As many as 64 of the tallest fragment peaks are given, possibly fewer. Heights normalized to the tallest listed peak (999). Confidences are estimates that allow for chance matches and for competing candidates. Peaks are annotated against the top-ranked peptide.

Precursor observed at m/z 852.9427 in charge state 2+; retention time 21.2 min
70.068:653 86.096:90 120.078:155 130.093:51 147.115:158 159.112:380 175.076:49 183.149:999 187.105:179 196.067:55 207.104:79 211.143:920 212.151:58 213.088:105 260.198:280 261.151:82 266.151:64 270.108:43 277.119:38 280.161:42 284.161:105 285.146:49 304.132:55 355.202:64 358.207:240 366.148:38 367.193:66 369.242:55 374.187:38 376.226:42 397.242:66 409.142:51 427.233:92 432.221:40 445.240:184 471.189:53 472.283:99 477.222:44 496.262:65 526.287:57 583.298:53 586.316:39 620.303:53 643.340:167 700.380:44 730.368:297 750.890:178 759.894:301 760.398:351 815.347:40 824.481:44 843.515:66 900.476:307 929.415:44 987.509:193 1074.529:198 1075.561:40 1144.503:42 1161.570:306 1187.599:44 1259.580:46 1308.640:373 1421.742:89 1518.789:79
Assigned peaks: 147.115 [y1+] | 260.198 [y2+] | 472.283 [y4+] | 586.316 [y6+] | 643.340 [y7+] | 730.368 [y8+] | 900.476 [y10+] | 987.509 [y11+] | 1074.529 [y12+] | 1161.570 [y13+] | 1308.640 [y14+] | 1421.742 [y15+] | 1518.789 [y16+] | 759.894 [y16++] | 187.105 [b2+] | 284.161 [b3+] | 397.242 [b4+] | 358.207 [y3-NH3+] | 750.890 [y16-H2O++] | 266.151 [b3-H2O+] | 526.287 [b5-H2O+] | 700.380 [b7-H2O+] | 159.112 [a2+] | 183.149 [int. PL-CO] | 211.143 [int. PL] | 213.088 [int. PD] | 270.108 [int. GPD] | 445.240 [int. PLFS] | 70.068 [imm(P)] | 86.096 [imm(L/I)] | 120.078 [imm(F)] | 760.398 [y16++ 13C]
Plausible peptides: {"SVPLFSSSGLSGGGPDIK": "very strong"}
Calculated mass: 1703.8730 Da; Matched intensity: 82%; Backbone bonds with an ion: 13 of 17; Order taken from the database: S1-V2, G9-L10, P15-D16

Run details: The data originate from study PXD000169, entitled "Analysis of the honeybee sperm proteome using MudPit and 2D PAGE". The material is from Apis mellifera. Recorded for this sample: material: sperm; time: adult male, 2-3 weeks after emergence; method: MudPIT, strong cation exchange then C18, Agilent QTOF. Digestion enzyme: trypsin.